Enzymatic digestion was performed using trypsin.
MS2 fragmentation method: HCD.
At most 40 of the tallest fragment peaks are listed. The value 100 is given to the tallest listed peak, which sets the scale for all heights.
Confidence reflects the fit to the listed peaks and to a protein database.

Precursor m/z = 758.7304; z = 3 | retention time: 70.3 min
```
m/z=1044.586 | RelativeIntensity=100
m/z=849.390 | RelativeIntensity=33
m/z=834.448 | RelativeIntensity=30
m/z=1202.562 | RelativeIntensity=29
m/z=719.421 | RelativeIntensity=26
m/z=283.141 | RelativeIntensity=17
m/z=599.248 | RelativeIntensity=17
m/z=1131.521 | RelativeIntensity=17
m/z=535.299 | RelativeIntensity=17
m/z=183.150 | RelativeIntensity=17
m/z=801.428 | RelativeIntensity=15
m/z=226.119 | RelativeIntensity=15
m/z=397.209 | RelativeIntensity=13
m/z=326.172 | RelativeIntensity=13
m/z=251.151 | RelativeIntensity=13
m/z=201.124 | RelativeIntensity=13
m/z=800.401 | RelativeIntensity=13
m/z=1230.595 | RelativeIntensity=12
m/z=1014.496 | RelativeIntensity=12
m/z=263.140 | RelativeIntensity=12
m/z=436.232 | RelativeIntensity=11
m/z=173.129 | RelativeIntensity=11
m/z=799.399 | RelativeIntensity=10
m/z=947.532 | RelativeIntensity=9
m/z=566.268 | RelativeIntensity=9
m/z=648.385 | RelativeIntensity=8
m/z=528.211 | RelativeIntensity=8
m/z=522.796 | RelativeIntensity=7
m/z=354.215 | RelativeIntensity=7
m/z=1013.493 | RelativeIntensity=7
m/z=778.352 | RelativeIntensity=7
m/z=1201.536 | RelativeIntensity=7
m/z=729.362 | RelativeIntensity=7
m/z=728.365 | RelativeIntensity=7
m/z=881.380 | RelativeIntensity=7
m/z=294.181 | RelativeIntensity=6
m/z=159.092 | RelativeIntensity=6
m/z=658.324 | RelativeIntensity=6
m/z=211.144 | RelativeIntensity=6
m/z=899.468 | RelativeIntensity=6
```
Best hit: IHPDWEAPQGVPIDAIVFGGR (99%)
Formula: C105H156N28O29
Theoretical neutral mass: 2273.1593 Da
Precursor error: +4.4 ppm
Explained intensity: 70%
Bond coverage: 11 of 20
Precursor neutral mass: 2273.169 Da
Order taken from the database: I1-H2, P3-E6, P8-G10, F18-R21
Marked peaks:
```
m/z=1044.586 | RelativeIntensity=100 | ann=y10
m/z=849.390 | RelativeIntensity=33 | ann=b7
m/z=834.448 | RelativeIntensity=30 | ann=y8
m/z=1202.562 | RelativeIntensity=29 | ann=?
m/z=719.421 | RelativeIntensity=26 | ann=y7
m/z=283.141 | RelativeIntensity=17 | ann=int(PQG)
m/z=599.248 | RelativeIntensity=17 | ann=int(PDWEA)
m/z=1131.521 | RelativeIntensity=17 | ann=b10
m/z=535.299 | RelativeIntensity=17 | ann=y5
m/z=183.150 | RelativeIntensity=17 | ann=int(PI-CO)
m/z=801.428 | RelativeIntensity=15 | ann=?
m/z=226.119 | RelativeIntensity=15 | ann=int(PQ)
m/z=397.209 | RelativeIntensity=13 | ann=int(PIDA)
m/z=326.172 | RelativeIntensity=13 | ann=int(PID)
m/z=251.151 | RelativeIntensity=13 | ann=b2
m/z=201.124 | RelativeIntensity=13 | ann=?
m/z=800.401 | RelativeIntensity=13 | ann=?
m/z=1230.595 | RelativeIntensity=12 | ann=b11
m/z=1014.496 | RelativeIntensity=12 | ann=?
m/z=263.140 | RelativeIntensity=12 | ann=?
m/z=436.232 | RelativeIntensity=11 | ann=y4
m/z=173.129 | RelativeIntensity=11 | ann=?
m/z=799.399 | RelativeIntensity=10 | ann=?
m/z=947.532 | RelativeIntensity=9 | ann=y9
m/z=566.268 | RelativeIntensity=9 | ann=b10^2
m/z=648.385 | RelativeIntensity=8 | ann=y6
m/z=528.211 | RelativeIntensity=8 | ann=int(PDWE)
m/z=522.796 | RelativeIntensity=7 | ann=y10^2
m/z=354.215 | RelativeIntensity=7 | ann=?
m/z=1013.493 | RelativeIntensity=7 | ann=?
m/z=778.352 | RelativeIntensity=7 | ann=b6
m/z=1201.536 | RelativeIntensity=7 | ann=?
m/z=729.362 | RelativeIntensity=7 | ann=?
m/z=728.365 | RelativeIntensity=7 | ann=?
m/z=881.380 | RelativeIntensity=7 | ann=?
m/z=294.181 | RelativeIntensity=6 | ann=?
m/z=159.092 | RelativeIntensity=6 | ann=immonium W
m/z=658.324 | RelativeIntensity=6 | ann=?
m/z=211.144 | RelativeIntensity=6 | ann=int(PI)
m/z=899.468 | RelativeIntensity=6 | ann=?
```